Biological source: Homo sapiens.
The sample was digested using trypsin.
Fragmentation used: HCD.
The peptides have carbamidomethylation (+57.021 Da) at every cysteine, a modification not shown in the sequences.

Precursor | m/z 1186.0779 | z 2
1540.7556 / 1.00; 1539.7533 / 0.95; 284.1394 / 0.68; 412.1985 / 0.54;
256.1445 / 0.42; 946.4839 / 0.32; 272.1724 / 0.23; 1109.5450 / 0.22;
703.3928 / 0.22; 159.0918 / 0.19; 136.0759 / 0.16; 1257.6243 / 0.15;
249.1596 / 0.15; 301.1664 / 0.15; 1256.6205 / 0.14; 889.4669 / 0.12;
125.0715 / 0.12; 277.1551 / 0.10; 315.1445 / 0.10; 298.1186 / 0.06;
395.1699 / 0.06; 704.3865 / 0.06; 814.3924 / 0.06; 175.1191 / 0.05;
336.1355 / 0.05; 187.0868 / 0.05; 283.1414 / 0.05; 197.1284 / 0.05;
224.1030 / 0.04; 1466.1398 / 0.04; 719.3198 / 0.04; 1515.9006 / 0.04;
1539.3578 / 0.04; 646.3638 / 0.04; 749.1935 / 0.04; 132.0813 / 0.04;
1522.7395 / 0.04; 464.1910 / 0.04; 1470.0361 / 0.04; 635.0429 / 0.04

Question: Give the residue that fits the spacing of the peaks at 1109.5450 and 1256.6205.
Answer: That is a gap of 147.0755, so it matches phenylalanine (F) (residue mass 147.0684).

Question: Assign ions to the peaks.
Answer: 1540.7556 y12+ isotope, 1539.7533 y12+, 284.1394 internal-PW, 412.1985 internal-PWQ, 256.1445 internal-PW-CO, 946.4839 y8+, 272.1724 y2+, 1109.5450 y9+, 703.3928 y6+, 159.0918 imm(W), 136.0759 imm(Y), 1257.6243 y10+ isotope, 249.1596 a2+, 1256.6205 y10+, 889.4669 y7+, 277.1551 b2+, 315.1445 internal-WQ, 814.3924 b7-H2O+, 175.1191 y1+, 646.3638 y5+, 1522.7395 y12-NH3+, 464.1910 internal-YGWG

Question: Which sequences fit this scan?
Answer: IYGSPWQPWFYGWGFNLPR (near certain, 99%)

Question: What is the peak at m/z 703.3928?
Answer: For m/z 703.3928, the assignment is y6+: the last 6 residues (GFNLPR), charge 1+.

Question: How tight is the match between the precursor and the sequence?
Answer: Expected m/z 1186.0760; deviation +1.6 ppm.

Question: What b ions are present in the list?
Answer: b2.

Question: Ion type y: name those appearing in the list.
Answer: y1, y2, y5, y6, y7, y8, y9, y10 and y12.